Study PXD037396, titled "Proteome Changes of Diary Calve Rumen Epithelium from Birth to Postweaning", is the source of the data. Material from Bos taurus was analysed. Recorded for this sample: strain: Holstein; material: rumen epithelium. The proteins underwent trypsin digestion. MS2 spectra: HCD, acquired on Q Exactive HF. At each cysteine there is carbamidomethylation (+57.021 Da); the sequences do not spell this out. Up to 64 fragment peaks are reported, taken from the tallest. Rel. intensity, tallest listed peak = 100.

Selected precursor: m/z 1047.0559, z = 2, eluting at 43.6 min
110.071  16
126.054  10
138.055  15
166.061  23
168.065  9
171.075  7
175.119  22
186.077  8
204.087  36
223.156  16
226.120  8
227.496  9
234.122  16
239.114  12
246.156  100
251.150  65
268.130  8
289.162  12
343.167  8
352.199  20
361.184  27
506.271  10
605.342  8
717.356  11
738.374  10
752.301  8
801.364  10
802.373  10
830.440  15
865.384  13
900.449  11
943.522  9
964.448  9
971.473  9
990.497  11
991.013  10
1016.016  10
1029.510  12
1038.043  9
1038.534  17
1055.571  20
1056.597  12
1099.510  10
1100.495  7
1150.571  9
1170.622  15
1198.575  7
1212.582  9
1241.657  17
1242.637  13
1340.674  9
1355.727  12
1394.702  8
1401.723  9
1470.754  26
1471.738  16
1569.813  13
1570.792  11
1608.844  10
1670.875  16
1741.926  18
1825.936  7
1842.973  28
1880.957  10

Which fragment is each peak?
175.119,y1 +R
246.156,y2 +A
361.184,y3 +N[Deamidated]
717.356,y6 +QID
830.440,y7 +L
943.522,y8 +L
1056.597,y9 +L
1355.727,y12 +NAN
1470.754,y13 +D
1569.813,y14 +V
1670.875,y15 +T
1741.926,y16 +A
1842.973,y17 +T
990.497,y18^2 +H
251.150,b2 +IH
352.199,b3 +T
738.374,b7
1150.571,b11
1825.936,y17-NH3
506.271,b5-H2O
605.342,b6-H2O
223.156,a2
1038.043,parent-H2O^2
1038.534,parent-NH3^2
239.114,int(HT)
110.071,immonium H

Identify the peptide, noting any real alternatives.
IHTATVDNANLLLQIDN[Deamidated]AR (prob. 0.99)

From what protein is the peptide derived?
Keratin, type I cytoskeletal 17 (KRT17, A1L595), residues 153 to 171 (other genes whose proteins hold it: 1).

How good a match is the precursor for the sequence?
Referenced to the computed m/z of 1047.0529, the error is +2.8 ppm.

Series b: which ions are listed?
b2, b3, b7 and b11.